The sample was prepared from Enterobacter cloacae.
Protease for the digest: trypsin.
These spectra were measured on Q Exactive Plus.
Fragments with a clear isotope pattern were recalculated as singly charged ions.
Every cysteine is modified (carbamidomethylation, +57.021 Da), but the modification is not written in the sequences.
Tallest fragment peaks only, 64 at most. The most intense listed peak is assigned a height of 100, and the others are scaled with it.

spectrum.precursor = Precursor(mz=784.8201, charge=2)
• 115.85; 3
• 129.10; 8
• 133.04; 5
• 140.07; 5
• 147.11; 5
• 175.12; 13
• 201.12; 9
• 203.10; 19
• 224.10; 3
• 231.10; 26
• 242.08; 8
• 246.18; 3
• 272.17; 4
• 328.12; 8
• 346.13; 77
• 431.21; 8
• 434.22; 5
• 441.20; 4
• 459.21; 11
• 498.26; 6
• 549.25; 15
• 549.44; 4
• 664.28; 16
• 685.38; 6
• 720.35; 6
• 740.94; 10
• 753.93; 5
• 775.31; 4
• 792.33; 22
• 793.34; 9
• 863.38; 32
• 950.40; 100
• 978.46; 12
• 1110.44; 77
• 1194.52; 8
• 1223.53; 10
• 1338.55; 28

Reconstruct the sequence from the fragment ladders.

At charge 2+, a precursor m/z of 784.8201 gives a neutral mass of 1567.626 Da.

Series: y; read from: C-terminus; start: water plus a proton (19.018):
y1 175.12: +156.10 = R
y3 434.22: +259.10 = maybe C(+57.02) + V, or M + Q; order not shown
y4 549.25: +115.03 = D
y5 664.28: +115.03 = D
y6 792.33: +128.05 = Q
y7 863.38: +71.05 = A
y8 950.40: +87.02 = S
y9 1110.44: +160.04 = C(+57.02)
y10 1223.53: +113.09 = L/I
y11 1338.55: +115.02 = D
The gap from the last y ion to the whole peptide (MH+) is 230.08, which corresponds to maybe E + T; order not shown

b ions: N-terminus first, starting mass one proton (1.007):
b2 231.10: +230.09 = maybe E + T, or M + V; order not shown
b3 346.13: +115.03 = D
b4 459.21: +113.08 = L/I

Partial sequence: <gap 230.09>DLCSAQDD<gap 259.10>R. I and L are not distinguished.

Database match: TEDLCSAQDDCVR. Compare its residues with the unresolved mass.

230.09 Da is TE, whose residues add up to 230.090.
259.10 Da is C(cam)V, whose residues add up to 259.099.
The peptide's calculated mass is 1567.624 Da.

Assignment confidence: 0.99
What each peak is: 175.12 = y1 | 434.22 = y3 | 549.25 = y4 | 664.28 = y5 | 792.33 = y6 | 863.38 = y7 | 950.40 = y8 | 1110.44 = y9 | 1223.53 = y10 | 1338.55 = y11 | 231.10 = b2 | 346.13 = b3 | 459.21 = b4 | 775.31 = y6-NH3 | 328.12 = b3-H2O | 441.20 = b4-H2O | 203.10 = a2 | 431.21 = a4 | 133.04 = immonium C(cam)